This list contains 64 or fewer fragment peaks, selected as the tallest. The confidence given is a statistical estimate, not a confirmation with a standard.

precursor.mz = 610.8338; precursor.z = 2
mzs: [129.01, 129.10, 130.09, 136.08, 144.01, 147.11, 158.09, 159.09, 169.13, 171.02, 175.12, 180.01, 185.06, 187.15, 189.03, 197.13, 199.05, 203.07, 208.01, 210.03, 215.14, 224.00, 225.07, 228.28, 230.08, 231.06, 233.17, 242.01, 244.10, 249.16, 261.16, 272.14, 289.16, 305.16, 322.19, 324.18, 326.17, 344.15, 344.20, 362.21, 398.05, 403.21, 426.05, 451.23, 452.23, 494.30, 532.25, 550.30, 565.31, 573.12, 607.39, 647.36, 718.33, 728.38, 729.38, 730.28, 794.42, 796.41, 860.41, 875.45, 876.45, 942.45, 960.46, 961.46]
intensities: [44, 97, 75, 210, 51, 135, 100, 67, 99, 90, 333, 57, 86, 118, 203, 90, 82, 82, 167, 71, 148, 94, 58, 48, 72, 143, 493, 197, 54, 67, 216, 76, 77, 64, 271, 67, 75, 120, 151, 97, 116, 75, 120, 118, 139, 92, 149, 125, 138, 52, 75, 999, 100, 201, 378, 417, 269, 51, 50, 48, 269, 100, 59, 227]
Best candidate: QEDQIISFIK (high)
Modified residues: none
Calculated mass: 1219.6449 Da
Mass error: +6.7 ppm
Intensity explained: 8%
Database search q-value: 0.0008
Identified fragments: 147.11 = y1+, 494.30 = y4+, 607.39 = y5+, 961.46 = b8+, 129.10 = y1-H2O+, 130.09 = y1-NH3+

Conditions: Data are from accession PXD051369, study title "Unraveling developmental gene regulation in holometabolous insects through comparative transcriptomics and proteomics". The specimen is from Bombyx mori. Conditions of this sample: material: whole animal; time: egg, freshly laid (white); stage: egg. Cleaved with trypsin. Instrument: Orbitrap Exploris 480 (fragmentation by HCD).